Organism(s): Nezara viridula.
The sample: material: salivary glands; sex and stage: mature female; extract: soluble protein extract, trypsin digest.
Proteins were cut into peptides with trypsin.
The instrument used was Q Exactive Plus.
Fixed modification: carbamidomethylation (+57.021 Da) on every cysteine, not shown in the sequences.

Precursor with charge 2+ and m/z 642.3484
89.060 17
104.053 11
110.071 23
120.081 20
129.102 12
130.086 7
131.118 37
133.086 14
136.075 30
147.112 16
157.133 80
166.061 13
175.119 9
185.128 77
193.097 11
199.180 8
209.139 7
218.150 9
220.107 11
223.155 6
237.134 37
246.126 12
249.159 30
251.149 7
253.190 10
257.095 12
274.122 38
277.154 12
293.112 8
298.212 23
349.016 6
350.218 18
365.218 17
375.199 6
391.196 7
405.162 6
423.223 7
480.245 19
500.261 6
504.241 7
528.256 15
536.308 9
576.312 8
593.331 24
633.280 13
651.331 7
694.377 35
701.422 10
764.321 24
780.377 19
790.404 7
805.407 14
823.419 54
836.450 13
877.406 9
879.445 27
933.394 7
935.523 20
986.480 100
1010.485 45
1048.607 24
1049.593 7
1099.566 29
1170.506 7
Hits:
1. ALIYETLDFAK (secure, 99%)
Mods: none
Mass error: +1.0 ppm
Explained intensity: 50%
Cleavages seen: 9 of 10
Observed mass: 1282.682 Da
Peptide ends: one end was not made by the enzyme
Fragment ions: 120.081 (immonium F), 129.102 (y1-H2O), 130.086 (y1-NH3), 136.075 (immonium Y), 147.112 (y1), 157.133 (a2), 185.128 (b2), 218.150 (y2), 249.159 (int IY-CO), 277.154 (int IY), 293.112 (int YE), 298.212 (b3), 365.218 (y3), 480.245 (y4), 593.331 (y5), 694.377 (y6), 805.407 (y7-H2O), 823.419 (y7), 986.480 (y8), 1099.566 (y9)